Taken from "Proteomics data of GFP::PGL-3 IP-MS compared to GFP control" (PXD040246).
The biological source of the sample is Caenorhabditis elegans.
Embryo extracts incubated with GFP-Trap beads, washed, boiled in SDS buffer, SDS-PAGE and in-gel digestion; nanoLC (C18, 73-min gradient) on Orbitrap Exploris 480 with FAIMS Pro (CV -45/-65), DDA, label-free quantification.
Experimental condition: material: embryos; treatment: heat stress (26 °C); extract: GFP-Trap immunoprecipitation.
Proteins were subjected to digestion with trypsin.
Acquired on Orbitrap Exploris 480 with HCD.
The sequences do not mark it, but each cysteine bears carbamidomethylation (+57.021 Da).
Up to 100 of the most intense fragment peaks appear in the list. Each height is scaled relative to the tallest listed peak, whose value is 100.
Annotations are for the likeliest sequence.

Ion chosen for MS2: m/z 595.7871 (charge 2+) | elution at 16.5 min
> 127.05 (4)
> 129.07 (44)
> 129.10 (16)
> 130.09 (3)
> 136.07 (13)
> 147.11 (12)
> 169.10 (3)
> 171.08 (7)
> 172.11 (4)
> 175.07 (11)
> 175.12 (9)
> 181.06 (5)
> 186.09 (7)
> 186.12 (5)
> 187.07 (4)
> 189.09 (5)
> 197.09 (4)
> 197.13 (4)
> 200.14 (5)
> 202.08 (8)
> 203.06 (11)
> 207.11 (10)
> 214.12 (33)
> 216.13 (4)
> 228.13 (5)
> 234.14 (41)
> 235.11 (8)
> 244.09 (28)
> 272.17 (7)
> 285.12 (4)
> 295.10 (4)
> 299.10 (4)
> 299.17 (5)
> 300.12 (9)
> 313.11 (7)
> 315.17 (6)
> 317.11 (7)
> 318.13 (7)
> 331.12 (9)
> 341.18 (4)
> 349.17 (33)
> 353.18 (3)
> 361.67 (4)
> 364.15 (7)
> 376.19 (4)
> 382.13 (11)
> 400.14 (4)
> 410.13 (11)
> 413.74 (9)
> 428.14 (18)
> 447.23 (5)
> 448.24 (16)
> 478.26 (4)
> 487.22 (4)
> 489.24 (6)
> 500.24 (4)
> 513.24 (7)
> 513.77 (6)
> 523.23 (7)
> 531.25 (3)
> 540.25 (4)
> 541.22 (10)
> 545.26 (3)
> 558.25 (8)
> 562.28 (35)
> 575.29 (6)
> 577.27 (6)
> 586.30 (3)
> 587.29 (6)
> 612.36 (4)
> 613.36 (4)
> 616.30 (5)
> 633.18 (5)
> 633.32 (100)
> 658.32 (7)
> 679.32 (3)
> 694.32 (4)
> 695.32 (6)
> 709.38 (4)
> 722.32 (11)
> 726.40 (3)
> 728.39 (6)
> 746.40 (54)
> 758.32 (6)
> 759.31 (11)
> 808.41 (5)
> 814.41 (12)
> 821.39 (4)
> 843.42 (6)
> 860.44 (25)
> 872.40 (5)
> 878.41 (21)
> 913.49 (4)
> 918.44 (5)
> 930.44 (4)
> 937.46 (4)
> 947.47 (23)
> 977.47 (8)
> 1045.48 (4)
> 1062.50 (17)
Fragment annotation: y1 (147.11); y2 (234.14); y3 (349.17); y4 (448.24); y5 (562.28); y6 (633.32); y7 (746.40); y8 (860.44); y9 (947.47); y10 (1062.50); b2 (129.07); b3 (244.09); b4 (331.12); b6 (558.25); y1-H2O (129.10); y1-NH3 (130.09); y2-H2O (216.13); y5-NH3 (545.26); y7-H2O (728.39); y8-NH3 (843.42); y9-NH3 (930.44); y10-NH3 (1045.48); b4-H2O (313.11); b5-NH3 (428.14); b6-NH3 (541.22); internal DS-CO (175.07); internal AN (186.09); internal NV-CO (186.12); internal AD (187.07); internal NL-CO (200.14); internal SN (202.08); internal DS (203.06); internal NV (214.12); internal NL (228.13); internal DSN-H2O (299.10); internal NLA (299.17); internal DSN (317.11)
ID: GADSNLANVDSK
Probability correct: 99%
Modified residues: none; Precursor error: +1.8 ppm; Explained intensity: 62%; Bonds covered: 10 of 11; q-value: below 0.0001; Source protein: Arf-GAP with ANK repeat and PH domain-containing protein cnt-1 (cnt-1, Q9XXH8); Observed mass: 1189.560 Da; Order not fixed by the main ion series: G1-A2